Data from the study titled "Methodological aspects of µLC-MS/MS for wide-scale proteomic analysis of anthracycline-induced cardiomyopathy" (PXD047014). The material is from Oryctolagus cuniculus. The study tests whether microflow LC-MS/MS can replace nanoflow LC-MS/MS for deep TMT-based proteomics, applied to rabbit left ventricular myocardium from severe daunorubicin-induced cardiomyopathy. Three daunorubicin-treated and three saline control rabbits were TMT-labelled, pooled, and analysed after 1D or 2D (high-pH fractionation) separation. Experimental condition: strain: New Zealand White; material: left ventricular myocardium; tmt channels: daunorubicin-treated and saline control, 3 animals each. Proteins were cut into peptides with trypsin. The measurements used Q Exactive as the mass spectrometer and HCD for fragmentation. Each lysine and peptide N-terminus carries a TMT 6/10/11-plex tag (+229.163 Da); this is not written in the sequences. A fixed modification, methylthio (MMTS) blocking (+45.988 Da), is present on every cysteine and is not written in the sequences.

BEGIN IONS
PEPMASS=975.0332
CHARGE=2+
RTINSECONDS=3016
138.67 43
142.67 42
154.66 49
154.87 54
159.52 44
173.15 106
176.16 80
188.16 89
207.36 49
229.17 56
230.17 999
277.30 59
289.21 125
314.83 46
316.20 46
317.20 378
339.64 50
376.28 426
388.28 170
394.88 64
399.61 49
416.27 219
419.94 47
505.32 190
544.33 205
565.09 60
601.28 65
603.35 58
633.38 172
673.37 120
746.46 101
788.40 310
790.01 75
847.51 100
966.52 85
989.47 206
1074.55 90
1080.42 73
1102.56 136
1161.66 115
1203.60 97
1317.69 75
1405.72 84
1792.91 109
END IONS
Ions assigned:
230.17: intact tag
289.21: a1
317.20: b1
376.28: y1
388.28: a2
416.27: b2
505.32: y2
544.33: b3
633.38: y3
673.37: b4
746.46: y4
788.40: b5
847.51: y5
966.52: p-NH3(2+)
989.47: b7
1074.55: a8
1102.56: b8
1161.66: y8
1203.60: b9
1405.72: y10
Putative peptide: SVQEDSNLTLQEK
Match confidence: near certain, 99%
Mods: only the fixed ones
Chemical formula: C77[13C]8H143N19[15N]2O30
Mass error: -0.0 ppm
Share of listed intensity explained: 74%
Taxon: Oryctolagus cuniculus
Residues whose order the peaks leave open: S6-N7